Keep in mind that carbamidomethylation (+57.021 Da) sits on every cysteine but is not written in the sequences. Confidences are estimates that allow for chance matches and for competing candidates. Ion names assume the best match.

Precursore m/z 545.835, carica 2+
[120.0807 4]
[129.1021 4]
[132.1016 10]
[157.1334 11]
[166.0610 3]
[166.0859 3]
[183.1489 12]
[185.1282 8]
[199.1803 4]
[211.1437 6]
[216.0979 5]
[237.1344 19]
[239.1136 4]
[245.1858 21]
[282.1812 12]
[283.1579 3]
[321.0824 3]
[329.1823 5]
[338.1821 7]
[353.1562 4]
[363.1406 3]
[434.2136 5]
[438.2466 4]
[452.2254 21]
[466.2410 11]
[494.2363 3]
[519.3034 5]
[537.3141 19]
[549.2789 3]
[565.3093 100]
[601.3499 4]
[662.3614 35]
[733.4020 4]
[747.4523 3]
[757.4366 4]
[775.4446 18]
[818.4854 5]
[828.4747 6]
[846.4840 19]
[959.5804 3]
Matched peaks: b5 565.3093 | b6 662.3614 | y2 245.1858 | b4 452.2254 | a5 537.3141 | b2 237.1344 | b8 846.4840 | b7 775.4446 | IP-CO internal 183.1489 | PIA internal 282.1812 | IA-CO internal 157.1334 | HTNI internal 466.2410 | y1 132.1016 | IA internal 185.1282 | b3 338.1821 | b8-H2O 828.4747 | IP internal 211.1437 | b4-H2O 434.2136 | TNI internal 329.1823 | a8 818.4854 | TN internal 216.0979 | HT internal 239.1136 | HTN internal 353.1562 | b7-H2O 757.4366 | b5^2 283.1579 | a7 747.4523
Top candidate: VHTNIPIALL
Reliability: secure
Next best: none
Modified residues: none
Molecular formula: C51H87N13O13
Calculated mass: 1089.6546 Da
Intensity explained: 88%
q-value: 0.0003
Species: Caenorhabditis elegans

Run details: This one is from Caenorhabditis elegans. Conditions of this sample: strain: syp-4::ha(ie29); gfp::cosa-1(meIs8); genotype: HA-tagged SYP-4, GFP-tagged COSA-1; material: meiotic nuclei from germline; time: young adult (48 hours after L1); medium: peptone-enriched nematode growth medium with E. coli OP50; treatment: bait: anti-HA antibody (SYP-4::HA); extract: anti-HA immunoprecipitation, in-gel digestion. Digestion: chymotrypsin.